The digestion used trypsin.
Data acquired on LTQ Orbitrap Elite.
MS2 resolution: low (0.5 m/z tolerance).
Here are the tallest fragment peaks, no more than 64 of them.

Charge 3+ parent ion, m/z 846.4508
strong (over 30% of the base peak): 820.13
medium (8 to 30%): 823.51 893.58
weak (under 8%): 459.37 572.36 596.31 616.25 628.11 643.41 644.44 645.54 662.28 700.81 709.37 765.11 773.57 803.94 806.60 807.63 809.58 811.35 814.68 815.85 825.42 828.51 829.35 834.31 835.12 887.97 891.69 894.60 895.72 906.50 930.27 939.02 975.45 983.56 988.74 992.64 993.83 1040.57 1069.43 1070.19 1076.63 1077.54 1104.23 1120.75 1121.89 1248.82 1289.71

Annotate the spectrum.
806.60 (y8); 893.58 (y9); 992.64 (y10); 1120.75 (y11); 1248.82 (y12); 662.28 (b6); 773.57 (b14(2+)); 807.63 (y8 13C); 894.60 (y9 13C); 993.83 (y10 13C); 1121.89 (y11 13C)

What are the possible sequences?
VGNEYVTKGQNVQQVSYAIGALAK
Estimated confidence: 99%
Next best: none